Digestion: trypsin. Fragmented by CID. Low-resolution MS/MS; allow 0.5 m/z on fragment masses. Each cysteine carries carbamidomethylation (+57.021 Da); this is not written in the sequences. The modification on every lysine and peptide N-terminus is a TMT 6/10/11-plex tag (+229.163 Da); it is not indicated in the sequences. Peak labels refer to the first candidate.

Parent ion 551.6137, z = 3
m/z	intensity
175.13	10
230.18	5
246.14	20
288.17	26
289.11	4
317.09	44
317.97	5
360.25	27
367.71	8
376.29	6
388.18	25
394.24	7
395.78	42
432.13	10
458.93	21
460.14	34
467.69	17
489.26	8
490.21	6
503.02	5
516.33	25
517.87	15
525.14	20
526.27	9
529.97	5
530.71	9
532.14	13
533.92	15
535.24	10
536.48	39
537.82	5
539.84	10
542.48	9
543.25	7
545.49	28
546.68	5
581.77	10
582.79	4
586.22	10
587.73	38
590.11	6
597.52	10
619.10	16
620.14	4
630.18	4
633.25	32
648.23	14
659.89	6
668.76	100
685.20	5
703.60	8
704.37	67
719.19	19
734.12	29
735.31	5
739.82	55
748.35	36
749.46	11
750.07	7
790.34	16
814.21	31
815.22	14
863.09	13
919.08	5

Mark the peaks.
{"y1+": 175.13, "y2+": 246.14, "y3+": 317.09, "y4+": 388.18, "y5++": 230.18, "y6+": 619.10, "y7+": 734.12, "y7++": 367.71, "y8+": 863.09, "y8++": 432.13, "y9++": 467.69, "y10++": 503.02, "b3+": 535.24, "b4+": 648.23, "b5+": 719.19, "b6+": 790.34, "b6++": 395.78, "b7++": 460.14, "b8++": 517.87, "b9++": 597.52, "b10++": 633.25, "b11++": 668.76, "b12++": 704.37, "b13++": 739.82, "b4-H2O+": 630.18, "b11-H2O++": 659.89, "prec-H2O+++": 545.49, "y6+ iso1": 620.14, "y7+ iso1": 735.31}

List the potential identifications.
YAALAAEDCAAAAR, probability 99%

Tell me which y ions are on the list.
y1, y2, y3, y4, y5, y6, y7, y8, y9 and y10.

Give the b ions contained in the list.
b3, b4, b5, b6, b7, b8, b9, b10, b11, b12 and b13.

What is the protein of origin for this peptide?
F-box/LRR-repeat protein 17 (Fbxl17, Q9QZN1), residues 106 to 119; number of other genes with the same peptide: 1.